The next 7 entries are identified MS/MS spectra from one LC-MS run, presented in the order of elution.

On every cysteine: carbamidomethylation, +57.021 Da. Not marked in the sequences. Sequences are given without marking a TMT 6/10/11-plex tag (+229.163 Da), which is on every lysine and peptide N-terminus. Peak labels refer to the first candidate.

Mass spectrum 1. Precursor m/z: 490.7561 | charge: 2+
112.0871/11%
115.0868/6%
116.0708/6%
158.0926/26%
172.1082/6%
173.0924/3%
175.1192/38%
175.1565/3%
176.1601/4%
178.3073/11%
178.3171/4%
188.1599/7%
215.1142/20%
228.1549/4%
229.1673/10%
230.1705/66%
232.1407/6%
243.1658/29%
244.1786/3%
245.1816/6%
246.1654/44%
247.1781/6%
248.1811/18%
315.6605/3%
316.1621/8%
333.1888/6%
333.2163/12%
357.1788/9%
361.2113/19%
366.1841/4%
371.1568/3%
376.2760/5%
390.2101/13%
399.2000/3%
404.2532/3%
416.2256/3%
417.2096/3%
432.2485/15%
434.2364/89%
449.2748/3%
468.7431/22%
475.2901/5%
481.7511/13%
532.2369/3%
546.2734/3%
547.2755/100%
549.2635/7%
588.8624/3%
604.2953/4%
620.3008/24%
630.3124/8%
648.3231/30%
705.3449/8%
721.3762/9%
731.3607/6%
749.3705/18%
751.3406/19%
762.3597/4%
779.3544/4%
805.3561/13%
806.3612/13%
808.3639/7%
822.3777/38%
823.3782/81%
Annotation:
175.1192: y1
232.1407: y2
333.1888: y3
434.2364: y4
549.2635: y5
620.3008: y6
361.2113: b1
432.2485: b2
547.2755: b3
648.3231: b4
749.3705: b5
158.0926: y1-17
215.1142: y2-17
316.1621: y3-17
416.2256: y4-18
417.2096: y4-17
532.2369: y5-17
630.3124: b4-18
731.3607: b5-18
333.2163: a1
404.2532: a2
721.3762: a5
481.7511: precursor-18^2+
112.0871: imm R-17
230.1705: whole tag
Suggested sequence: MADTTGR
Probability: 0.99
Mods: only the fixed ones
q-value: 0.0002
Precursor neutral mass: 979.498 Da

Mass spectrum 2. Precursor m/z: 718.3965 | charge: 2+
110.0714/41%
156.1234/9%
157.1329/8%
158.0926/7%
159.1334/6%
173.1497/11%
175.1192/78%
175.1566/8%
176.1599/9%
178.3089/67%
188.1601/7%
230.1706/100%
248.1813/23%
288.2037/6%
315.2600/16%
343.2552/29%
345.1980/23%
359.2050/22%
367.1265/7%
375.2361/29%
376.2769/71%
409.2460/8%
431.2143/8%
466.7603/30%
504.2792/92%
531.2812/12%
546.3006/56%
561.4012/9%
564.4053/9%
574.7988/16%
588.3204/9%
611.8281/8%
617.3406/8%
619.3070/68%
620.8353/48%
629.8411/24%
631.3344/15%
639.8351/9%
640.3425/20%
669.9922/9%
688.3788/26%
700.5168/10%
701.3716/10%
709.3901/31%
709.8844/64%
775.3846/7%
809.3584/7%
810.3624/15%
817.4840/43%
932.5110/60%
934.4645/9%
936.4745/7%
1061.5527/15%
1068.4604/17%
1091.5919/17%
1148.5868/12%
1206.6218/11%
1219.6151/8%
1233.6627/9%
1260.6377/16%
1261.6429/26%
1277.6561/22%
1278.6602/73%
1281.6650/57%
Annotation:
175.1192: y1
288.2037: y2
375.2361: y3
504.2792: y4
619.3070: y5
1091.5919: y7
546.3006: y7^2+
345.1980: b1
817.4840: b3
932.5110: b4
466.7603: b4^2+
1061.5527: b5
531.2812: b5^2+
1148.5868: b6
574.7988: b6^2+
631.3344: b7^2+
158.0926: y1-17
709.3901: precursor-18^2+
709.8844: precursor-17^2+
588.3204: internal-KDD
230.1706: whole tag
Suggested sequence: DKDDESLR
Probability: 0.99
Mods: only the fixed ones
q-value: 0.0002
Precursor neutral mass: 1434.778 Da

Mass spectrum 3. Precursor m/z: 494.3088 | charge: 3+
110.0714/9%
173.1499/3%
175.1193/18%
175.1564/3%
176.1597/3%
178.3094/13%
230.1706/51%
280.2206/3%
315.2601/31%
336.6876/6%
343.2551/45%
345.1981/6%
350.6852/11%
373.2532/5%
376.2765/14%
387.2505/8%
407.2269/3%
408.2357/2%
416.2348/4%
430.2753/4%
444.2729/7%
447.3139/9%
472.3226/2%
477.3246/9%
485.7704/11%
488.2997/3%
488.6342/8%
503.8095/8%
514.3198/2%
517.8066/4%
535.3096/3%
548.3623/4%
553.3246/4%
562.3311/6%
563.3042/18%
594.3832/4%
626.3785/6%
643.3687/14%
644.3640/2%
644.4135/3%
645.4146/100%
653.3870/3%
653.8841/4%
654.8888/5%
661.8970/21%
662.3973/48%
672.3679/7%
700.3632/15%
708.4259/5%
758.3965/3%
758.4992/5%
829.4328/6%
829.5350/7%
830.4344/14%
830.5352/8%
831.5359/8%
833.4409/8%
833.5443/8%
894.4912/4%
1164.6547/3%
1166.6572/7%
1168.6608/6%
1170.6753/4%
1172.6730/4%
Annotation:
376.2765: y1
447.3139: y2
594.3832: y3
708.4259: y4
894.4912: y6
387.2505: b3^2+
444.2729: b4^2+
517.8066: b5^2+
553.3246: b6^2+
488.6342: precursor-17^3+
230.1706: whole tag
Suggested sequence: KGENFAK
Probability: 0.90
Mods: only the fixed ones
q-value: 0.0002
Precursor neutral mass: 1479.905 Da

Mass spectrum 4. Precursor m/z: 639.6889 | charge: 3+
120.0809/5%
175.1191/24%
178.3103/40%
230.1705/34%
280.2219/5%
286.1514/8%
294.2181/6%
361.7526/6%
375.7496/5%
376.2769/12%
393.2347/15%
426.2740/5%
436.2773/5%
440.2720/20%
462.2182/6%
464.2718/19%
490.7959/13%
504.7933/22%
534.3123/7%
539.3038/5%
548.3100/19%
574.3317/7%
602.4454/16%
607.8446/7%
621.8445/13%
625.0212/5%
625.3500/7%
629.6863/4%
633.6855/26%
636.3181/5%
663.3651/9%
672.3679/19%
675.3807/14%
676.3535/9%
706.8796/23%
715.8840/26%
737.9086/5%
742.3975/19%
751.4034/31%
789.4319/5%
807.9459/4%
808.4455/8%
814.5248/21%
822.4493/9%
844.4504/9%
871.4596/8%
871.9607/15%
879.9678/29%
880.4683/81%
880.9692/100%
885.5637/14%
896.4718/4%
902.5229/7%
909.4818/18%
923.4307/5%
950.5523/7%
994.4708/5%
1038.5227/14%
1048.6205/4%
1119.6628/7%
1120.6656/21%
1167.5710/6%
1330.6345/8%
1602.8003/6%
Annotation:
175.1191: y1
574.3317: y5
675.3807: y6
822.4493: y7
909.4818: y8
1038.5227: y9
1167.5710: y10
1330.6345: y11
294.2181: b1^2+
375.7496: b2^2+
440.2720: b3^2+
504.7933: b4^2+
548.3100: b5^2+
621.8445: b6^2+
672.3679: b7^2+
715.8840: b8^2+
751.4034: b9^2+
807.9459: b10^2+
286.1514: y2-17
539.3038: b5-18^2+
663.3651: b7-18^2+
706.8796: b8-18^2+
742.3975: b9-18^2+
633.6855: precursor-18^3+
120.0809: imm F
230.1705: whole tag
808.4455: b10^2+ isotope
Suggested sequence: KYEESFTSALQR
Probability: 0.99
Mods: only the fixed ones
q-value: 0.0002
Precursor neutral mass: 1916.045 Da
Probably mixed in: YAPDLIK [z=2] - y1 376.2769, b2 464.2718, y3 602.4454, b4 676.3535, b5 789.4319, y5 814.5248, y6 885.5637, b6 902.5229

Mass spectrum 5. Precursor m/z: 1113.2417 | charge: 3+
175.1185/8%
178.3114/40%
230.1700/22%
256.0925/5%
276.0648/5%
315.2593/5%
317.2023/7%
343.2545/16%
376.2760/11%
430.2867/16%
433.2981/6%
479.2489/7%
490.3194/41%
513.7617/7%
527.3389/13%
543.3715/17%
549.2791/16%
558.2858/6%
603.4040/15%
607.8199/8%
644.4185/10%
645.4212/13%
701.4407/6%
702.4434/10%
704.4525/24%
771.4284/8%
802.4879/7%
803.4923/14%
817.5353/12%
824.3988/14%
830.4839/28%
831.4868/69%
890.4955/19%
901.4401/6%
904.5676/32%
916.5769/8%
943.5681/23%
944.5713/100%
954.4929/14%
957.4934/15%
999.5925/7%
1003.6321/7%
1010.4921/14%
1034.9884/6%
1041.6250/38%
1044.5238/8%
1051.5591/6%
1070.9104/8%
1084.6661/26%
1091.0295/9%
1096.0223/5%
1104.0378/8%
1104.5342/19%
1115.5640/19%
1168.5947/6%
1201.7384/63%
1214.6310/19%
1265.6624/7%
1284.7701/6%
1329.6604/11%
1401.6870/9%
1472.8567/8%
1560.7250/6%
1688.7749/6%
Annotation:
376.2760: y1
433.2981: y2
490.3194: y3
603.4040: y4
704.4525: y5
817.5353: y6
904.5676: y7
1003.6321: y8
1201.7384: y10
343.2545: b1
527.3389: b3
771.4284: b5
957.4934: b7
1044.5238: b8
1115.5640: b9
1214.6310: b10
1329.6604: b11
1560.7250: b13
1688.7749: b14
1284.7701: y11-64
1472.8567: y13-64
1051.5591: b9-64
1265.6624: b11-64
315.2593: a1
230.1700: whole tag
Suggested sequence: LPSPM(+15.99)GESAVDCAQLSTM(+15.99)PTVSLTIGGK
Probability: 0.99
Mods: oxidation on M5 and oxidation on M18
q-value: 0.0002
Precursor neutral mass: 3336.703 Da

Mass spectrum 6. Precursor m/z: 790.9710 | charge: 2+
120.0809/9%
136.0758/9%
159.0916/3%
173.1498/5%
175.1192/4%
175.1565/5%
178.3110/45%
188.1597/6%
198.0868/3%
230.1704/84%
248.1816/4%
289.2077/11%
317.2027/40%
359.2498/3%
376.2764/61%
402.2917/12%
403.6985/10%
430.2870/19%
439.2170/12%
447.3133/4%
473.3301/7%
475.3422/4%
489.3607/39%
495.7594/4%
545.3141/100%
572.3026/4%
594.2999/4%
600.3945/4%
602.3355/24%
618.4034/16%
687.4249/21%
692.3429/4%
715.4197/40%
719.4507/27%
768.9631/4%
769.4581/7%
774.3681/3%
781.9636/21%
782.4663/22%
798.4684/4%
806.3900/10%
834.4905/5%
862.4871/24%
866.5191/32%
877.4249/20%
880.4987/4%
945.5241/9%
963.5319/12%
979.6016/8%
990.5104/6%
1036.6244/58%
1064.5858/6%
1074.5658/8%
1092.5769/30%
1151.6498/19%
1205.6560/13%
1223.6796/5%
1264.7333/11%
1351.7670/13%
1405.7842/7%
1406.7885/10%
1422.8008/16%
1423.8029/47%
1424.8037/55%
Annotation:
376.2764: y1
489.3607: y2
618.4034: y3
719.4507: y4
866.5191: y5
979.6016: y6
1036.6244: y7
1151.6498: y8
1264.7333: y9
317.2027: b1
430.2870: b2
545.3141: b3
602.3355: b4
715.4197: b5
862.4871: b6
963.5319: b7
1092.5769: b8
1205.6560: b9
359.2498: y1-17
600.3945: y3-18
945.5241: b7-18
1074.5658: b8-18
289.2077: a1
402.2917: a2
687.4249: a5
834.4905: a6
1064.5858: a8
781.9636: precursor-18^2+
120.0809: imm F
230.1704: whole tag
782.4663: precursor-18^2+ isotope
Suggested sequence: SIDGLFTELK
Probability: 0.99
Mods: only the fixed ones
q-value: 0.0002
Precursor neutral mass: 1579.927 Da

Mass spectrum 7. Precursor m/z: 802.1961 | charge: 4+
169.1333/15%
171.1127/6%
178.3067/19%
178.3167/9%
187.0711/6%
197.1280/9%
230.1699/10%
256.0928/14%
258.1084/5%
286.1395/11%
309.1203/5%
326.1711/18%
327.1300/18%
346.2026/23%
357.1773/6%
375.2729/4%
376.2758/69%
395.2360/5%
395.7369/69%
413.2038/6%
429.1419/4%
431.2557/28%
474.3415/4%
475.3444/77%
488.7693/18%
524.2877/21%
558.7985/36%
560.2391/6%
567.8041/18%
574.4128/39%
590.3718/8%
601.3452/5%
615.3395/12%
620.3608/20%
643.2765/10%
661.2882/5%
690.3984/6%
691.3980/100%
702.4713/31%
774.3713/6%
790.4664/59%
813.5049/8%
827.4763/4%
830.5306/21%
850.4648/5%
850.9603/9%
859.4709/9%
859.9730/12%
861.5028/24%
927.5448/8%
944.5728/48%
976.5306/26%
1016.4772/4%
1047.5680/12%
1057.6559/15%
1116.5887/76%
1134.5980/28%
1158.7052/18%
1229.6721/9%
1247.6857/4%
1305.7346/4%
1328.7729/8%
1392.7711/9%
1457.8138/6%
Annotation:
376.2758: y1
475.3444: y2
574.4128: y3
702.4713: y4
830.5306: y5
944.5728: y6
1057.6559: y7
1158.7052: y8
1305.7346: y9
1392.7711: y10
859.4709: y13^2+
620.3608: b4
691.3980: b5
790.4664: b6
861.5028: b7
976.5306: b8
1047.5680: b9
1134.5980: b10
1247.6857: b11
813.5049: y5-17
927.5448: y6-17
1328.7729: y10-64
1457.8138: y11-64
827.4763: y13-64^2+
850.4648: y13-18^2+
850.9603: y13-17^2+
1116.5887: b10-18
1229.6721: b11-18
169.1333: internal-PV-28
171.1127: internal-AV
187.0711: internal-AD
197.1280: internal-PV
258.1084: internal-ADA
286.1395: internal-VAD
326.1711: internal-PVE
357.1773: internal-AVAD
413.2038: internal-PVES
560.2391: internal-PVESM(+15.99)
661.2882: internal-PVESM(+15.99)T
230.1699: whole tag
859.9730: y13^2+ isotope
Suggested sequence: GVSFAVADASILGAPVESM(+15.99)TLNQQVVK
Probability: 0.99
Mods: oxidation on M19
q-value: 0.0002
Precursor neutral mass: 3204.755 Da

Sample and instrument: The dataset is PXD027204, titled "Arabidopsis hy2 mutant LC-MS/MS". Organism of origin: Arabidopsis thaliana. Experimental condition: strain: Col-4; material: seedlings; genotype: wild type; medium: half-strength Murashige and Skoog, 1% sucrose, agar; fraction: 5. Proteolysis was carried out with trypsin. Measured on Orbitrap Fusion Lumos (HCD).